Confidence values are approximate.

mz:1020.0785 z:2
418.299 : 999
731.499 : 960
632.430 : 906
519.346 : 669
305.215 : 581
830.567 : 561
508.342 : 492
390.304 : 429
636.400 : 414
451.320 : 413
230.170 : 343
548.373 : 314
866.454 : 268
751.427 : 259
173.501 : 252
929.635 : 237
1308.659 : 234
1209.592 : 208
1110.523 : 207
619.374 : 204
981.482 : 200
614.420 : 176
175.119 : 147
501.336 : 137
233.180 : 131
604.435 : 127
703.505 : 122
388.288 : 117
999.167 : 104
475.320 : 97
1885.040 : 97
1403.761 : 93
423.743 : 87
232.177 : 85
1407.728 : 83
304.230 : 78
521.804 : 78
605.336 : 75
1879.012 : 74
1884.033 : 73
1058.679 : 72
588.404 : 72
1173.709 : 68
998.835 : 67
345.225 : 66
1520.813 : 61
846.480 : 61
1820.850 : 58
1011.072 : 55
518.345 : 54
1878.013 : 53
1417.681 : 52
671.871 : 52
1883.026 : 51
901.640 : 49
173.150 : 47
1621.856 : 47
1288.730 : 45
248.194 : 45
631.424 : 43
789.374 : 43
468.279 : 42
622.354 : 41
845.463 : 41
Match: [TMTpro]-LTLVVVEDDDQGK[TMTpro]
Chance of being right: 99%
Mods: a TMTpro tag on the N-terminus and a TMTpro tag on K13
Formula: C77[13C]14H153N17[15N]4O30
Calculated monoisotopic mass: 2038.1443 Da
Mass error: -0.9 ppm
Share of listed intensity explained: 76%
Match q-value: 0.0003
Labelled peaks: 451.32 (y1 +K[TMTpro]) | 508.34 (y2 +G) | 636.40 (y3 +Q) | 751.43 (y4 +D) | 866.45 (y5 +D) | 981.48 (y6 +D) | 1110.52 (y7 +E) | 1209.59 (y8 +V) | 1308.66 (y9 +V) | 1407.73 (y10 +V) | 1520.81 (y11 +L) | 1621.86 (y12 +T) | 418.30 (b1 +[TMTpro]-L) | 519.35 (b2 +T) | 632.43 (b3 +L) | 731.50 (b4 +V) | 830.57 (b5 +V) | 929.64 (b6 +V) | 1058.68 (b7 +E) | 1173.71 (b8 +D) | 1288.73 (b9 +D) | 1403.76 (b10 +D) | 619.37 (y3-17) | 501.34 (b2-18) | 614.42 (b3-18) | 390.30 (a1) | 604.44 (a3) | 703.51 (a4) | 901.64 (a6) | 1011.07 (p-18(2+)) | 305.22 (tag ion)

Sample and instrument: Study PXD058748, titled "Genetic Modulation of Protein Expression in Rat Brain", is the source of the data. Source organism: Rattus norvegicus. Recorded for this sample: material: whole brain. Enzymatic digestion was performed using trypsin. Acquired on Orbitrap Fusion with HCD.